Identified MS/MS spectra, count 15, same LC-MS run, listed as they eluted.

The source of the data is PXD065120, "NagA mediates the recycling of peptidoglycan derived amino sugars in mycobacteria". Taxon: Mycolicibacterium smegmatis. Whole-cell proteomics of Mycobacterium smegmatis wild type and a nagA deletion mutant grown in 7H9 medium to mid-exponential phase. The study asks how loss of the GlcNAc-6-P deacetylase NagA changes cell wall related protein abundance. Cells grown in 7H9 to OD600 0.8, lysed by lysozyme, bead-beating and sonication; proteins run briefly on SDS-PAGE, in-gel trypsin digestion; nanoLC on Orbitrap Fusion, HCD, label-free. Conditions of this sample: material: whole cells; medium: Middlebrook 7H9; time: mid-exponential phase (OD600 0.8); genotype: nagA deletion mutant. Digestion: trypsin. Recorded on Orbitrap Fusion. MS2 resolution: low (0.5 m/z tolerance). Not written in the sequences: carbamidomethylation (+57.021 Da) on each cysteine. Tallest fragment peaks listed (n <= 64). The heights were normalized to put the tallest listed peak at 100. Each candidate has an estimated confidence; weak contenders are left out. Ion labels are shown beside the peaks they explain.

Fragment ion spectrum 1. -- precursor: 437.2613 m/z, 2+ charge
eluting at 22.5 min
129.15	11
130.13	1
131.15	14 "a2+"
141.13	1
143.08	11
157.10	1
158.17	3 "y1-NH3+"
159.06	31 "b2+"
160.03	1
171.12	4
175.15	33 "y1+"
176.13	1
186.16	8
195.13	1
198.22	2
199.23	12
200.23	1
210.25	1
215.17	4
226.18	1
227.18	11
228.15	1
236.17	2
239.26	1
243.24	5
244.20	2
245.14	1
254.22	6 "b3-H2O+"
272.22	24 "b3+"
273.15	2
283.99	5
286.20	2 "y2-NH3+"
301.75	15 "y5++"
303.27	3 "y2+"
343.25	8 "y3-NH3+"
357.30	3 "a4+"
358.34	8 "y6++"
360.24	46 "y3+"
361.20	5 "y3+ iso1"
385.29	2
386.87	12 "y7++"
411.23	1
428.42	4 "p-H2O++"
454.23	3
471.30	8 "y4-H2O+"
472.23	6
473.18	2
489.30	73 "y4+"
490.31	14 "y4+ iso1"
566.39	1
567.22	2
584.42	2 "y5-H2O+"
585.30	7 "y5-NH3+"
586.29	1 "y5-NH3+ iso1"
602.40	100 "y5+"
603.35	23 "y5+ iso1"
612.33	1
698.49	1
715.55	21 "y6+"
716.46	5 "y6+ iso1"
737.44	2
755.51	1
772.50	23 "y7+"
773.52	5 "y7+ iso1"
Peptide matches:
1. TGLLEGKR: firm
Formula: C37H68N12O12
Cleavages seen: 7 of 7

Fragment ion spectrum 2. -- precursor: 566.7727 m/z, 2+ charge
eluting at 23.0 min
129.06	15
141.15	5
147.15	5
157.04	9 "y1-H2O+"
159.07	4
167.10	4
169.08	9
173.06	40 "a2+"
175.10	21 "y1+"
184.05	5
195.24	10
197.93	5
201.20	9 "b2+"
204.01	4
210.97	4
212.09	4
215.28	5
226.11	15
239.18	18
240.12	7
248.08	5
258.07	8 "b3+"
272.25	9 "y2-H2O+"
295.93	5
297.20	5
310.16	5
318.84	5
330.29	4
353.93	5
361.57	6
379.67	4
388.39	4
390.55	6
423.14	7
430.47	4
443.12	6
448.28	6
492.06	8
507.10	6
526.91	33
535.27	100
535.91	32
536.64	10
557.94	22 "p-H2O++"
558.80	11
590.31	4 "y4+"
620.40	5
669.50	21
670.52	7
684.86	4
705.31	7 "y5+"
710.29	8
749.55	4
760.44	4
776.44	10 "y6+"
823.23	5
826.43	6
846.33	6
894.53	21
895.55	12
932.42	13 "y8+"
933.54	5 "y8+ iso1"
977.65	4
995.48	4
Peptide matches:
1. TVGVADYHDR: firm
Formula: C48H73N15O17
Cleavages seen: 6 of 9

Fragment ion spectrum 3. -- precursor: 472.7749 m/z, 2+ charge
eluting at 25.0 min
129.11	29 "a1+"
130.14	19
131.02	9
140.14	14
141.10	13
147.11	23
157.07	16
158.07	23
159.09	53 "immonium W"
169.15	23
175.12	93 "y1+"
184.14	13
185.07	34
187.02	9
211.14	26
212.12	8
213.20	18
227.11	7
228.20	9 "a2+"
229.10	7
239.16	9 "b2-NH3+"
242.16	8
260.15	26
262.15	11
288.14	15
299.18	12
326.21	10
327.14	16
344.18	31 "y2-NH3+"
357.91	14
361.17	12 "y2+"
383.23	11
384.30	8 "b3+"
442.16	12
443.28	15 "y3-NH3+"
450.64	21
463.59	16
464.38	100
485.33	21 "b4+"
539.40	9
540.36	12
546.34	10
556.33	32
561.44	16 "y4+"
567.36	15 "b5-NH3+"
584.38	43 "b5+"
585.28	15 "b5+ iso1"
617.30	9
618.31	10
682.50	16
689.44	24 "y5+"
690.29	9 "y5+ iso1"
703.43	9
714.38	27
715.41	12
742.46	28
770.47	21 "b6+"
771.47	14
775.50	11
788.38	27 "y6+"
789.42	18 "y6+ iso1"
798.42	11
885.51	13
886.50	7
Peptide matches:
1. RVQTVWR: firm
Formula: C42H69N15O10
Cleavages seen: 6 of 6

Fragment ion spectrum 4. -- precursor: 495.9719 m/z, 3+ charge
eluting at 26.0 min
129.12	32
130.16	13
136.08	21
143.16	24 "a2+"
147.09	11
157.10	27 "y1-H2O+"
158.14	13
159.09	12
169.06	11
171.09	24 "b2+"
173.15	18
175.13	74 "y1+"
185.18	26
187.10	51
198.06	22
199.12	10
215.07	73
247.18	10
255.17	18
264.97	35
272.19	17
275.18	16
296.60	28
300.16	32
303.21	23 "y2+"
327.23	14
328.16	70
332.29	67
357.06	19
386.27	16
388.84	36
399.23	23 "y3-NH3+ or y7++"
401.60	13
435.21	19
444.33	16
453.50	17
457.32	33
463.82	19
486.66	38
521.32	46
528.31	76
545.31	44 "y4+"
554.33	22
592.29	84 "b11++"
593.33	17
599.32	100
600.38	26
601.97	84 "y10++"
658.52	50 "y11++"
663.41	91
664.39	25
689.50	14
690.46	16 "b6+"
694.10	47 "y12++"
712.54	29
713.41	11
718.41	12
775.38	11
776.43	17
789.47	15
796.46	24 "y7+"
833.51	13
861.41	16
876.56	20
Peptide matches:
1. VAILHRPGPELKR: firm
Formula: C67H116N22O16
Cleavages seen: 7 of 12

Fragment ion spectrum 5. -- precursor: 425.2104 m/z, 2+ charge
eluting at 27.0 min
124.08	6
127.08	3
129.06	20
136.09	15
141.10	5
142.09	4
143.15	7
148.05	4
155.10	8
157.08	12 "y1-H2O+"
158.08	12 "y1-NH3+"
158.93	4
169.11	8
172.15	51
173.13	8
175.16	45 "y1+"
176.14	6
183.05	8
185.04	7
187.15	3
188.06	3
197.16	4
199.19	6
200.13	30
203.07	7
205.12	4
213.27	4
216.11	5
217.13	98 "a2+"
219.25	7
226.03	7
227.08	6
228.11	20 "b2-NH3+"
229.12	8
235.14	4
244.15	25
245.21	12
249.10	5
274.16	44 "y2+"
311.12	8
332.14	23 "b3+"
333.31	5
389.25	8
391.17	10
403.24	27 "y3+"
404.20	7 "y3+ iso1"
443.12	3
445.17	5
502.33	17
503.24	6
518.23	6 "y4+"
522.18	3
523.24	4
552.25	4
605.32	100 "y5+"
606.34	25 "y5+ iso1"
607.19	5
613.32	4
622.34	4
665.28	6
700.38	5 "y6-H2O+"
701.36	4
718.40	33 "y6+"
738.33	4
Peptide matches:
1. MLSDEVR: firm
Formula: C34H60N10O13S
Cleavages seen: 6 of 6

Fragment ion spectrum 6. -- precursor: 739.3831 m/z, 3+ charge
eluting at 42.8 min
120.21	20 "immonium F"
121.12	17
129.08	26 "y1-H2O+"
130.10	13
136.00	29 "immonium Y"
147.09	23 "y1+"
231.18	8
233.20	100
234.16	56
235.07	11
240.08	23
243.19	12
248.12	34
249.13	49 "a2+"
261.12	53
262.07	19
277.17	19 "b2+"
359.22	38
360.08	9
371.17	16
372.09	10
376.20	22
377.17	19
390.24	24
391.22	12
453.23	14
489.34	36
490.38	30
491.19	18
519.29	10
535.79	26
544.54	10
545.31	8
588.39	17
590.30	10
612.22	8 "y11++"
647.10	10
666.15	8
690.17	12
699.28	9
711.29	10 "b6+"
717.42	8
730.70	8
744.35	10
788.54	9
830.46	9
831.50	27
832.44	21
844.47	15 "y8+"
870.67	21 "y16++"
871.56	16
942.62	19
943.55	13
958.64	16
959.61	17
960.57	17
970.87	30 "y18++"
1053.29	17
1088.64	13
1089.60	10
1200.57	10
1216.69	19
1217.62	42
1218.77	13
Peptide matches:
1. IYAESFKGPEHLAEVQQAAK: good
Formula: C100H154N26O31
Cleavages seen: 6 of 19

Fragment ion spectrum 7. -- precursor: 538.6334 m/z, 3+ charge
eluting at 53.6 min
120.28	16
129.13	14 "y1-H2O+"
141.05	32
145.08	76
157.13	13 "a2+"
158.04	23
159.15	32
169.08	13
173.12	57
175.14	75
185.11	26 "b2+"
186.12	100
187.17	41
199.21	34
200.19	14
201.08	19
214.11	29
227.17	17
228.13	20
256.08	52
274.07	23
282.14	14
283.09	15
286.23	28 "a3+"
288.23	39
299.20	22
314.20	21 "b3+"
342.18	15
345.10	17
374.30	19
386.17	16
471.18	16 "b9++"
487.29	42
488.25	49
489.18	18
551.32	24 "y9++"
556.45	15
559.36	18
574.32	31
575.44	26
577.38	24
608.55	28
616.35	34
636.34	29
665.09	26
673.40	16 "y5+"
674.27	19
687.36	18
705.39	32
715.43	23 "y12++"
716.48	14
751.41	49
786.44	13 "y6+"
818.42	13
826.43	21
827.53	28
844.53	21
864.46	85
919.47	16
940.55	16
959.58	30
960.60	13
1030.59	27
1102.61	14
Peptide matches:
1. ALEEANAELERKIK: good
Formula: C69H120N20O24
Cleavages seen: 5 of 13

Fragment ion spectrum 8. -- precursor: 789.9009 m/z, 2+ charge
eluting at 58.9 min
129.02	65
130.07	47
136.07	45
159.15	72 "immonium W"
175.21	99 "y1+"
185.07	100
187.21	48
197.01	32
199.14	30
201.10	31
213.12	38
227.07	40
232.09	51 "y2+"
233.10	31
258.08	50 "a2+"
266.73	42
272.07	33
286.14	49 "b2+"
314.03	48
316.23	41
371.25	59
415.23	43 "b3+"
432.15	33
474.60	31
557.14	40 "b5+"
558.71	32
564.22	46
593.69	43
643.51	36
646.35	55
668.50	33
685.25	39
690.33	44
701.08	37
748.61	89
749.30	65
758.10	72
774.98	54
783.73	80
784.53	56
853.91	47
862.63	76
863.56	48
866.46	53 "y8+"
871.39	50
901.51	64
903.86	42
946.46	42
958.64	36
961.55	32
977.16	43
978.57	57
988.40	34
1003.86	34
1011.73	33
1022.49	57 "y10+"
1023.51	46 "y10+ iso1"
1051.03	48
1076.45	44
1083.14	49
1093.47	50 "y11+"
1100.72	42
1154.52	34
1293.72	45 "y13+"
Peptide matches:
1. VWEAAGVTTM[Oxidation]VVSGR: firm
Formula: C68H111N19O22S
Cleavages seen: 7 of 14

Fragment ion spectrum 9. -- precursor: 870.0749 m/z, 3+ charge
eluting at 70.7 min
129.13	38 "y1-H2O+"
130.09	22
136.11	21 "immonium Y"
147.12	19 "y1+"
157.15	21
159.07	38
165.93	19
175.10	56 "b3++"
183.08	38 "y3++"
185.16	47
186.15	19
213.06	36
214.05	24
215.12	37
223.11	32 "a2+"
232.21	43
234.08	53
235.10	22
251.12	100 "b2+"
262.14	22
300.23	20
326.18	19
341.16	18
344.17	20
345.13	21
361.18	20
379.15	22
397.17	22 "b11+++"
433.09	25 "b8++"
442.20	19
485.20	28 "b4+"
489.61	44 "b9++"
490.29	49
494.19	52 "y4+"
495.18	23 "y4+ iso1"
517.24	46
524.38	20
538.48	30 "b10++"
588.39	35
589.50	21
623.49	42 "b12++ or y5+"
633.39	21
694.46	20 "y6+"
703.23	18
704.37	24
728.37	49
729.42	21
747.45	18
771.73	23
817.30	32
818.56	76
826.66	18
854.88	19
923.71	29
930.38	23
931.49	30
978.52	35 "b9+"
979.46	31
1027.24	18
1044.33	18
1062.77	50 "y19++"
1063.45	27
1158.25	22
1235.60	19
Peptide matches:
1. LHPHPPQGNPLGEDFDYAEEFAK: firm
Formula: C119H166N30O37
Cleavages seen: 11 of 22

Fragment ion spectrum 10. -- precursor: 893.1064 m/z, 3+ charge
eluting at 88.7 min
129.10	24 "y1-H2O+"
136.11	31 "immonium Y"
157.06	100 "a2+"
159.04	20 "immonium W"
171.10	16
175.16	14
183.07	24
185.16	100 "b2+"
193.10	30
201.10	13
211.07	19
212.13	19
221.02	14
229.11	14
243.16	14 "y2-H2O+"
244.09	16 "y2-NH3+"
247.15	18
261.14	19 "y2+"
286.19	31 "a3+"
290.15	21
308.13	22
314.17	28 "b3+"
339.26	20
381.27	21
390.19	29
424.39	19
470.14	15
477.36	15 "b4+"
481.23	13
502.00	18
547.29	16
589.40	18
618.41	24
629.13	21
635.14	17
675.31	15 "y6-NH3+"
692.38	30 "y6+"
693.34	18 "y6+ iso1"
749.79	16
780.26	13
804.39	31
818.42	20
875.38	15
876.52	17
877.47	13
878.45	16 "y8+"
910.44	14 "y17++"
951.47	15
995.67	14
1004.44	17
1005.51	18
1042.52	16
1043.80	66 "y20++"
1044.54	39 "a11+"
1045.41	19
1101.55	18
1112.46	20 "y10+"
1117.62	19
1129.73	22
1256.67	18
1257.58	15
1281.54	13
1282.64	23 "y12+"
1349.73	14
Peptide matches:
1. ALEYDPGLAAAHWGIAYSVGPNYNK: firm
Formula: C124H177N31O36
Cleavages seen: 10 of 24

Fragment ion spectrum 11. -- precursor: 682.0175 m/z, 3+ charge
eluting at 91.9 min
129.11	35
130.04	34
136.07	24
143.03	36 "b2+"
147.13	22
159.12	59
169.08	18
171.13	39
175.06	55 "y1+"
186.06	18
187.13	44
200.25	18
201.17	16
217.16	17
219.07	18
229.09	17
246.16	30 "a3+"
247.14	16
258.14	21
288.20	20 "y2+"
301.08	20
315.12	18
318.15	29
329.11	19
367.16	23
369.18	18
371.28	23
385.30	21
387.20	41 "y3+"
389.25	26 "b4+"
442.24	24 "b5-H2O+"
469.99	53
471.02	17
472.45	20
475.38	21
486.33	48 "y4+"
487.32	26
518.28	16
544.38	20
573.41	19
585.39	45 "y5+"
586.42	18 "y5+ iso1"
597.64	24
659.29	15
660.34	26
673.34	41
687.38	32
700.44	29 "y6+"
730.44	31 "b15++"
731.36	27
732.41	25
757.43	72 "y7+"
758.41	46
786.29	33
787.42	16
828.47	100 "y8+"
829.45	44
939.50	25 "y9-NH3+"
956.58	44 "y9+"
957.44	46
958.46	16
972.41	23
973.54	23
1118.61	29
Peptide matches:
1. AAMDALEDGTIQAGDVVVIR: firm
Formula: C86H146N24O31S
Cleavages seen: 11 of 19

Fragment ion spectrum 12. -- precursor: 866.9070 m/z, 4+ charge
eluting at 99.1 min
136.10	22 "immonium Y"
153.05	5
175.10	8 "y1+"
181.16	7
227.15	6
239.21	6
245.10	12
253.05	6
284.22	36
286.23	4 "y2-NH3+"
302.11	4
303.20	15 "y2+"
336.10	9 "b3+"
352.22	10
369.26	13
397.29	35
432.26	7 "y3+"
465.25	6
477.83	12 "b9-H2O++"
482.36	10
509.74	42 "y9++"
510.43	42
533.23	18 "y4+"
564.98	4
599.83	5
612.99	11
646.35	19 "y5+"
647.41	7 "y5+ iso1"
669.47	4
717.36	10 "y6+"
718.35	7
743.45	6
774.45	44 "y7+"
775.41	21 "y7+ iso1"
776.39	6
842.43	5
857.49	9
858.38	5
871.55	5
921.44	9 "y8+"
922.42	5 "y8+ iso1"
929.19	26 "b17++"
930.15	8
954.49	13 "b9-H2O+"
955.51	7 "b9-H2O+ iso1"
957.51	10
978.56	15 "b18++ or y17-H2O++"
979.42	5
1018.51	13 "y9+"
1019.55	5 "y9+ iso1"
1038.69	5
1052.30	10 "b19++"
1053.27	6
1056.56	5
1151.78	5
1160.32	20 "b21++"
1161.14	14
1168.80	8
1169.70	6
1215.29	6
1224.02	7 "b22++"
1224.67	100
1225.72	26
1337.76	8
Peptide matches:
1. YGDATLVDHLAYDGLHDVFTDQPM[Oxidation]GALTEQR: firm
Formula: C151H226N40O52S
Cleavages seen: 13 of 30

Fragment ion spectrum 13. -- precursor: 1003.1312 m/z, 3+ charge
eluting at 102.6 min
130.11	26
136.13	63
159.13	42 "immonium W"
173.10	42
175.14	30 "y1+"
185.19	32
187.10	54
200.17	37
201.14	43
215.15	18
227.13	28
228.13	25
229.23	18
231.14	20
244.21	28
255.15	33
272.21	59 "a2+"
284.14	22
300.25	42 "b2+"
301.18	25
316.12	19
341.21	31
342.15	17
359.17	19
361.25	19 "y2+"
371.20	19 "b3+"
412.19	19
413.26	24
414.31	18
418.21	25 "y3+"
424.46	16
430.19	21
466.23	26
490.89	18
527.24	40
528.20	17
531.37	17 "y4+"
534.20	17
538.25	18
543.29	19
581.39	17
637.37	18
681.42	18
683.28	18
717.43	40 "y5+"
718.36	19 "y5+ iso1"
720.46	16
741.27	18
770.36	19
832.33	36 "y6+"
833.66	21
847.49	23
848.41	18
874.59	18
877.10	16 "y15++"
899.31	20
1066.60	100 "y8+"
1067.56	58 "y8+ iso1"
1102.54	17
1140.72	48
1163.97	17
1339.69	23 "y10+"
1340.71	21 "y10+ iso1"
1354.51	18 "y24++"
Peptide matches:
1. WLADNEPENADATAAVCLPHDWLGWR: good
Formula: C134H191N37O41S
Cleavages seen: 11 of 25

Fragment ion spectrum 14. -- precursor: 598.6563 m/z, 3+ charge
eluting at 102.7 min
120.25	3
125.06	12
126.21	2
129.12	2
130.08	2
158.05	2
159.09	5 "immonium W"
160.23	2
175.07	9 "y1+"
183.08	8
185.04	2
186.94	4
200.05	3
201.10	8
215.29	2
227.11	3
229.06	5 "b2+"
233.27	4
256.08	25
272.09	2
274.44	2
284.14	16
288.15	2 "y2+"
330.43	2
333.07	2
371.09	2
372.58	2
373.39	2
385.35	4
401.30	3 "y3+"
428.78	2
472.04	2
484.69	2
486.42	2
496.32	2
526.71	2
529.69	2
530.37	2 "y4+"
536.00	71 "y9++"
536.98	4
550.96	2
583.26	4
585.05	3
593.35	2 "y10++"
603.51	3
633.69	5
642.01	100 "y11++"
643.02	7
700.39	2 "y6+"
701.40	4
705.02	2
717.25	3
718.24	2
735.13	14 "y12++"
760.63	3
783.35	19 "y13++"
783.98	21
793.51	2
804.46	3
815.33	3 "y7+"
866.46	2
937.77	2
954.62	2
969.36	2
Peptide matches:
1. LDPWPDVRDGLELLR: firm
Formula: C81H128N22O24
Cleavages seen: 11 of 14

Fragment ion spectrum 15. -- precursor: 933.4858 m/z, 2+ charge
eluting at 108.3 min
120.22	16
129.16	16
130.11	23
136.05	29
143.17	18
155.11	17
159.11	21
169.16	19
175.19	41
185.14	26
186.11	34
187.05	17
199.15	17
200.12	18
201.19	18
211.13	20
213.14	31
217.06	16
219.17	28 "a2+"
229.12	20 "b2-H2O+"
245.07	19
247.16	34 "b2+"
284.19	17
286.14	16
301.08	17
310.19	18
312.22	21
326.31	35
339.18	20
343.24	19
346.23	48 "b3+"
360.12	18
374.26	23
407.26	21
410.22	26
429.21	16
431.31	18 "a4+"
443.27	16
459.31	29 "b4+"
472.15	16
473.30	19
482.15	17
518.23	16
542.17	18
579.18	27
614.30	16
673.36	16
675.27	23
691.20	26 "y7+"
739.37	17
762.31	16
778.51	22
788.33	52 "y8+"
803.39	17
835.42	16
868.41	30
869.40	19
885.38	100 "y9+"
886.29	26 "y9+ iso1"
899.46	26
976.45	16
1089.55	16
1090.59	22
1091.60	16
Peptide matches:
1. FVVLLPLQAPPPDGDSSN: good
Formula: C85H132N20O27
Cleavages seen: 6 of 17